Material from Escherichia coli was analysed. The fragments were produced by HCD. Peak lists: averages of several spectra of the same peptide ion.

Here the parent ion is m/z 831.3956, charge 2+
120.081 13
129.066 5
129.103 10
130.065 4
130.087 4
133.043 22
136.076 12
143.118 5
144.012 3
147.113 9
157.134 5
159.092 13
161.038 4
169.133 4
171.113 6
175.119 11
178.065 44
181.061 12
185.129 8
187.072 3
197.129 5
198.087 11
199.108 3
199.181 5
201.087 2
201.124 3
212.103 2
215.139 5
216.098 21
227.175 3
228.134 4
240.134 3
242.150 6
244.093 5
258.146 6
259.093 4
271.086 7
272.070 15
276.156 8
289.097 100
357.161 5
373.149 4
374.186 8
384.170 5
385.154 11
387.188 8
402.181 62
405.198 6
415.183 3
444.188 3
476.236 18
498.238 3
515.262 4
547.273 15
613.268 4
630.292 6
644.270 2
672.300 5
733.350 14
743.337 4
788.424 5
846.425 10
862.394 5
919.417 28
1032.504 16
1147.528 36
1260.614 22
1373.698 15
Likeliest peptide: C[+57.0215]QLIDLGEWAAEEK, confident, 99%
Modified residues: carbamidomethylation on C1 | Matched intensity: 71% | Backbone bonds with an ion: 12 of 13
Peak identities: 289.097 (b2) | 402.181 (b3) | 1147.528 (y10) | 919.417 (y8) | 1260.614 (y11) | 133.043 (a1) | 476.236 (y4) | 1032.504 (y9) | 547.273 (y5) | 1373.698 (y12) | 272.070 (b2-NH3) | 733.350 (y6) | 159.092 (immonium W) | 385.154 (b3-NH3) | 129.103 (y1-H2O) | 147.113 (y1) | 276.156 (y2) | 374.186 (a3) | 387.188 (y3-H2O) | 271.086 (b2-H2O) | 258.146 (y2-H2O) | 242.150 (internal-QL) | 405.198 (y3) | 630.292 (b5) | 171.113 (internal-LG) | 384.170 (b3-H2O) | 199.181 (internal-LI-CO) | 143.118 (internal-LG-CO) | 862.394 (y7) | 130.087 (y1-NH3) | 373.149 (internal-GEW) | 259.093 (internal-EE) | 515.262 (b4) | 613.268 (b5-NH3) | 415.183 (internal-DLGE) | 187.072 (internal-GE) | 227.175 (internal-LI) | 444.188 (internal-GEWA) | 498.238 (b4-NH3) | 201.087 (internal-AE)